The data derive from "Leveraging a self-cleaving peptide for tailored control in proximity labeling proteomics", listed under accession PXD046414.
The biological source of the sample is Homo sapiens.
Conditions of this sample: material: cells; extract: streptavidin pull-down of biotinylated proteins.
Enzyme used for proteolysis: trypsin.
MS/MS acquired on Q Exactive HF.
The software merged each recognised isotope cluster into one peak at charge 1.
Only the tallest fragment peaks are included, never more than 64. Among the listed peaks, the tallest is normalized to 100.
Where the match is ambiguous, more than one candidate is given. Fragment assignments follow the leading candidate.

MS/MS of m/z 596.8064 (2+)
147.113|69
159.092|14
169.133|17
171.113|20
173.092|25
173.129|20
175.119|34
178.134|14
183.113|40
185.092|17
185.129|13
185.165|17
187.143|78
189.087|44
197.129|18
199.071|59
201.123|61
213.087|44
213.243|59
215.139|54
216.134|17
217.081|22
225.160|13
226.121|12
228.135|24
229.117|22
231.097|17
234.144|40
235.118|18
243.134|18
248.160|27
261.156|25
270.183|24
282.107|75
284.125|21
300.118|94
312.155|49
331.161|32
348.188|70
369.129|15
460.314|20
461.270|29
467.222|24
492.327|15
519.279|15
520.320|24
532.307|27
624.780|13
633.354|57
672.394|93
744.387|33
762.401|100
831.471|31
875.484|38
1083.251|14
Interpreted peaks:
- 762.40: y7
- 300.12: b3-18
- 348.19: y3
- 147.11: y1
- 199.07: b2-18
- 633.35: y6
- 189.09: a2
- 234.14: y2
- 875.48: y8
- 744.39: y7-18
- 331.16: y3-17
- 461.27: y4
- 532.31: y5
- 217.08: b2
- 216.13: y2-18
Candidate sequences:
  DTTLETALNSK, probability 0.99
PTMs: none; Chemical formula: C49H85N13O21; Precursor error: -0.0 ppm; Explained intensity: 39%; Bonds covered: 9 of 10; Source protein: SWI/SNF-related matrix-associated actin-dependent regulator of chromatin subfamily A member 2 (SMARCA2, P51531); Measured neutral mass: 1191.598 Da; Residues the ladder does not order: D1-T2